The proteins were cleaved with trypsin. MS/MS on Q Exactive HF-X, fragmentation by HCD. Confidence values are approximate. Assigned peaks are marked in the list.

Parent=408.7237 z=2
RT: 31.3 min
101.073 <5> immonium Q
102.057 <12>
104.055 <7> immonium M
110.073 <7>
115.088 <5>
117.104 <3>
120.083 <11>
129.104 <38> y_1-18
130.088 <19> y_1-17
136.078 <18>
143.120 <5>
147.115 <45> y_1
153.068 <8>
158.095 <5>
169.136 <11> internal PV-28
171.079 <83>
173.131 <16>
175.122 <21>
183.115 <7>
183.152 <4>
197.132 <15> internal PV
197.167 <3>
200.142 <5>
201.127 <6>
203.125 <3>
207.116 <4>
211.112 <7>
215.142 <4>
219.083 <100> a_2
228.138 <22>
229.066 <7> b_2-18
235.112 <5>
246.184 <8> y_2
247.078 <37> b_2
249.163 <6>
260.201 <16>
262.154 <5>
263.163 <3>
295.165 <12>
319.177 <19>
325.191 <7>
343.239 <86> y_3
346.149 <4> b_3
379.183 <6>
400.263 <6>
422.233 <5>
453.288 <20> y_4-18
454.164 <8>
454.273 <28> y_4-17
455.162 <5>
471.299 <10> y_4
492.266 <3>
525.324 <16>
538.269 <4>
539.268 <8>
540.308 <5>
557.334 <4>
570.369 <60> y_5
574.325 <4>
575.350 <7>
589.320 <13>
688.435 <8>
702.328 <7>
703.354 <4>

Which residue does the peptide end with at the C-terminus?
Lysine, symbol K.

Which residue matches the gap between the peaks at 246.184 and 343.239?
The gap comes to 97.055. The residue that fits is proline (P), residue mass 97.053.

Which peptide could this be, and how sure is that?
DMVQPVK (high, 99%)
Likely also present: INPIGM[Oxidation]R (2+), giving y_1 175.122 | b_2 228.138 | b_3 325.191 | y_3 379.183 | y_4 492.266 | y_5 589.320